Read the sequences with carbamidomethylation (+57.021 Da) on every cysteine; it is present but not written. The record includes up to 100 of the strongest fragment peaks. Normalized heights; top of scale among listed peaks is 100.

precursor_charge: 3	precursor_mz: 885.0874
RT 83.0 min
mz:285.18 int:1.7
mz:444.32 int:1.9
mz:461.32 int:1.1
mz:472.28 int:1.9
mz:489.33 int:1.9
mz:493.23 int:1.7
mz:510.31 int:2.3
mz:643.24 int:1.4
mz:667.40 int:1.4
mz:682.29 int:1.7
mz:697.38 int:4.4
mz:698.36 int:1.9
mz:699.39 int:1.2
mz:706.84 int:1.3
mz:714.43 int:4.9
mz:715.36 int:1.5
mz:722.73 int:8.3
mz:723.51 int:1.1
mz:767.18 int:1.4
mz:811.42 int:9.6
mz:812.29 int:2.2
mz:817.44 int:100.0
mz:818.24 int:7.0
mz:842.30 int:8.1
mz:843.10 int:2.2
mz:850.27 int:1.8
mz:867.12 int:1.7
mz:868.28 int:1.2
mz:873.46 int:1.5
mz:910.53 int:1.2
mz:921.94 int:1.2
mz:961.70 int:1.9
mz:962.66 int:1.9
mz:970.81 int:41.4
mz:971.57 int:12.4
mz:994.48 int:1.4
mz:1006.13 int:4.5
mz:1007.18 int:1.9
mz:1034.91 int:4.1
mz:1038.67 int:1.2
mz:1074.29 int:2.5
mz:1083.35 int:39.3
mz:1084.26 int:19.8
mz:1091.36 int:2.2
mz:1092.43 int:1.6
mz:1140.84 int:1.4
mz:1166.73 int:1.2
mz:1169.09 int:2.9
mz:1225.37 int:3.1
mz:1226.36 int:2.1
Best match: GFP[+15.9949]GNPGAP[+15.9949]GSPGPAGHQGAVGSP[+15.9949]GPAGPR
Estimated probability: 25%
Close rivals: GFP[+15.9949]GNPGAPGSP[+15.9949]GPAGHQGAVGSP[+15.9949]GPAGPR, 10%
Localization is not certain.
Identified fragments under the best match: 510.31 (y17^3+); 697.38 (b8-NH3); 698.36 (b8-NH3 isotope); 714.43 (b8); 715.36 (b8 isotope); 722.73 (y25^3+); 811.42 (y9); 812.29 (y9 isotope); 817.44 (y28^3+); 842.30 (y19^2+); 970.81 (y22^2+); 1006.13 (y23^2+); 1034.91 (y24^2+); 1074.29 (y25-H2O^2+); 1083.35 (y25^2+); 1225.37 (y28^2+)

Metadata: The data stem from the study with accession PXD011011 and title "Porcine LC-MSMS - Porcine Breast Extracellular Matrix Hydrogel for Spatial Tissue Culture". This sample is of Sus scrofa domesticus origin. Sample details: material: decellularized breast fatty tissue extracellular matrix. Digestion: trypsin. MS instrument: LTQ Orbitrap Elite. MS2 resolution: low (0.5 m/z tolerance).